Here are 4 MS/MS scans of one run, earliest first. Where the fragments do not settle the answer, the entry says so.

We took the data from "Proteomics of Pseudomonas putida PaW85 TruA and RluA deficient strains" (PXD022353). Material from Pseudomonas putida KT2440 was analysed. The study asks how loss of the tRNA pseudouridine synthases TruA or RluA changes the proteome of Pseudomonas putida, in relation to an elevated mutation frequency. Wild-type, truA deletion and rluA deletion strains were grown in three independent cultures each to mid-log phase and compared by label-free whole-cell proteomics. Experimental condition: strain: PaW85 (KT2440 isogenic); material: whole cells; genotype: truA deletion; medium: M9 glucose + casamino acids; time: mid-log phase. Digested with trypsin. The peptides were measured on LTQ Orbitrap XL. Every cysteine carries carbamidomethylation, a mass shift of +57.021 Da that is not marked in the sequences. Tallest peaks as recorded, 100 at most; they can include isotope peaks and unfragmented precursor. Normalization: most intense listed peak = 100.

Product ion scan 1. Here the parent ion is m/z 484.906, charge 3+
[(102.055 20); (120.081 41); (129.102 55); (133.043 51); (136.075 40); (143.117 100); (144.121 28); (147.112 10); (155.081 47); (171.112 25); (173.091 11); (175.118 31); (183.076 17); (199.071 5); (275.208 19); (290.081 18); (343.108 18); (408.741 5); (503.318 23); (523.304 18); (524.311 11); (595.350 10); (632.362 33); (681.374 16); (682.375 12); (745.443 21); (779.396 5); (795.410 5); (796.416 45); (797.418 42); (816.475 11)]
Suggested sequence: EACEFALEVEKK
Confidence: confident
Elemental formula: C63H101N15O22S
Protein: GTP pyrophosphokinase (relA, Q88MB8)
Residues: 39-50
Organism: Pseudomonas putida
Measured neutral mass: 1451.696 Da
Peak labels: a1 at 102.055, Imm-F at 120.081, y1-H2O at 129.102, Imm-C(cam) at 133.043, y1 at 147.112, a2 at 173.091, b2-H2O at 183.076, y2 at 275.208, b3-H2O at 343.108, y7++ at 408.741, y4 at 503.318, y5 at 632.362, y6 at 745.443, y7 at 816.475

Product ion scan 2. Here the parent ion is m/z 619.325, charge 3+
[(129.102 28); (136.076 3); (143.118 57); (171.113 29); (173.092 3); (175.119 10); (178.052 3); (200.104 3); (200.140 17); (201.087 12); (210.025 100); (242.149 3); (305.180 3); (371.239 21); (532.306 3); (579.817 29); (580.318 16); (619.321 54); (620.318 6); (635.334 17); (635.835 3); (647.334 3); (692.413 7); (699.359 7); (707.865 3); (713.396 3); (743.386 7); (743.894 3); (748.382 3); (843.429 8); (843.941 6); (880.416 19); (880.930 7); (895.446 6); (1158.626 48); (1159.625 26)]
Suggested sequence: GIAEAQQPGSTDKLWVR
Confidence: fairly confident
Elemental formula: C81H130N24O26
Protein: Outer membrane lipoprotein Blc (PP_4032, Q88FQ5)
Residues: 89-105
Organism: Pseudomonas putida
Measured neutral mass: 1854.953 Da
Peak labels: a2 at 143.118, b2 at 171.113, int AE-CO at 173.092, y1 at 175.119, int AQ at 200.104, int AE at 201.087, b3 at 242.149, y10++ at 579.817, y10++ 13C at 580.318, prec+++ at 619.321, y11-NH3++ at 635.334, y11-NH3++ 13C at 635.835, y12-NH3++ at 699.359, y12++ at 707.865, y13++ at 743.386, y13++ 13C at 743.894, y15++ at 843.429, y10 at 1158.626, y10 13C at 1159.625

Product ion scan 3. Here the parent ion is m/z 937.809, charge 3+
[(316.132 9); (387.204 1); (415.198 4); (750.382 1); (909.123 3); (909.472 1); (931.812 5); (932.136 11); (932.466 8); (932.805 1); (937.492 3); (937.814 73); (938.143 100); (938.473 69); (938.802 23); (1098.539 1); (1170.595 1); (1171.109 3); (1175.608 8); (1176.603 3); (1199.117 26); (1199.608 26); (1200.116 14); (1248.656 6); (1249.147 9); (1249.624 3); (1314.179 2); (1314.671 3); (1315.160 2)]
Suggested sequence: SPMVGTFYRKPSPTSPNFAEVGQSVK
Confidence: tentative
Measured neutral mass: 2810.405 Da
Peak labels: b3 at 316.132, a4 at 387.204, b4 at 415.198, prec-H2O+++ at 931.812, prec-NH3+++ at 932.136, prec-NH3+++ 13C at 932.466, prec-NH3+++ 13C2 at 932.805, prec+++ at 937.814, prec+++ 13C at 938.143, prec+++ 13C2 at 938.473, prec+++ 13C3 at 938.802, y21++ at 1170.595, y11 at 1175.608, y11 13C at 1176.603, y22++ at 1199.117, y22++ 13C at 1199.608, y22++ 13C2 at 1200.116, y23++ at 1248.656, y23++ 13C at 1249.147, y24++ at 1314.179, y24++ 13C at 1314.671

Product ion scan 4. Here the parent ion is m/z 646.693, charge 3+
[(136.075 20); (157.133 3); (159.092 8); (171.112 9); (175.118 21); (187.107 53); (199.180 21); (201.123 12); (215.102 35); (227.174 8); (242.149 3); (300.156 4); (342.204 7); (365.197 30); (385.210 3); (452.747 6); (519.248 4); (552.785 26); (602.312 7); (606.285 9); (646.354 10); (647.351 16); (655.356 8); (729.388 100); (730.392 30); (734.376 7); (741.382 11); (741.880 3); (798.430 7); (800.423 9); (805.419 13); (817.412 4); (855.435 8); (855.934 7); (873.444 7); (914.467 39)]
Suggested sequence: DVLGLALSAALNAPIEQSR
Confidence: fairly confident
Elemental formula: C84H144N24O28
Protein: Methylcrotonyl-CoA carboxylase biotin-containing subunit beta (mccB, Q88FM4)
Residues: 511-529
Organism: Pseudomonas putida
Measured neutral mass: 1937.057 Da
Peak labels: int LG at 171.112, y1 at 175.118, a2 at 187.107, int LS at 201.123, b2 at 215.102, int GLA at 242.149, y6++ at 365.197, b4 at 385.210, y4 at 519.248, y6 at 729.388, y6 13C at 730.392, y7 at 800.423, y8 at 914.467